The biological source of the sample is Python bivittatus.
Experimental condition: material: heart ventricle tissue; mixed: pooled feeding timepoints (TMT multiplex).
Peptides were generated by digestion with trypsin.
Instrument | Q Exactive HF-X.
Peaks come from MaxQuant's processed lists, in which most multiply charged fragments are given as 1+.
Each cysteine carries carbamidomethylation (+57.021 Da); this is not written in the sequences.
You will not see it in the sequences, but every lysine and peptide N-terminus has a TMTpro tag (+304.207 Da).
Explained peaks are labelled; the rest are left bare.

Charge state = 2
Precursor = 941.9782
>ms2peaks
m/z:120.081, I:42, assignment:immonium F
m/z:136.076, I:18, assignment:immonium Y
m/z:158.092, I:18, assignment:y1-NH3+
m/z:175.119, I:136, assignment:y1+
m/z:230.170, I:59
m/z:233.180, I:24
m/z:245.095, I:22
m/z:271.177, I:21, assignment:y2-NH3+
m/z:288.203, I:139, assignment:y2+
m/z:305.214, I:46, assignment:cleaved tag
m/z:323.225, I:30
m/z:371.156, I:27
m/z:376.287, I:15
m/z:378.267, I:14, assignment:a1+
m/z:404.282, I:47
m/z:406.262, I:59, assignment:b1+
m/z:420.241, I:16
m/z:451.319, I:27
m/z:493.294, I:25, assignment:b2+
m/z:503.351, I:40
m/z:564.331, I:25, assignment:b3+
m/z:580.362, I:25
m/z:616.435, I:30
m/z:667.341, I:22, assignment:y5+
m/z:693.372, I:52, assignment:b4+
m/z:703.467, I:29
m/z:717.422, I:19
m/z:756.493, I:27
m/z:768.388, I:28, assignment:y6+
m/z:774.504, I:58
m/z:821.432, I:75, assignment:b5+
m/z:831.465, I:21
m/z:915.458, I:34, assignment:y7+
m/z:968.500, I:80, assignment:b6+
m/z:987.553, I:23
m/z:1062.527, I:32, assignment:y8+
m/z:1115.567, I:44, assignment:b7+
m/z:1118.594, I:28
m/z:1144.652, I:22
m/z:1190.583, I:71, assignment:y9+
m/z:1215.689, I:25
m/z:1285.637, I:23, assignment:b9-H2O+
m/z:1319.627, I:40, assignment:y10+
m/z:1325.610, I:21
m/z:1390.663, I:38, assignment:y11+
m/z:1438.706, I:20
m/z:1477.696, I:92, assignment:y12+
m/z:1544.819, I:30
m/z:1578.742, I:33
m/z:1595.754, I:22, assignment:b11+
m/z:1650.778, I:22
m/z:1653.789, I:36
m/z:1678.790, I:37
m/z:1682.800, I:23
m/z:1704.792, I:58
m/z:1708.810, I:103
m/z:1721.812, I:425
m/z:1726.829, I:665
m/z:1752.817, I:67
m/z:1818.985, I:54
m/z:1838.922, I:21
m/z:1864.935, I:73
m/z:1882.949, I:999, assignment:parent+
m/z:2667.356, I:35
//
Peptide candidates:
* TSAEQFFTSYEIR (99%)
Modified residues: only the fixed ones; Formula: C79[13C]7H128N18[15N]2O27; Precursor error: -0.8 ppm; Share of listed intensity explained: 48%; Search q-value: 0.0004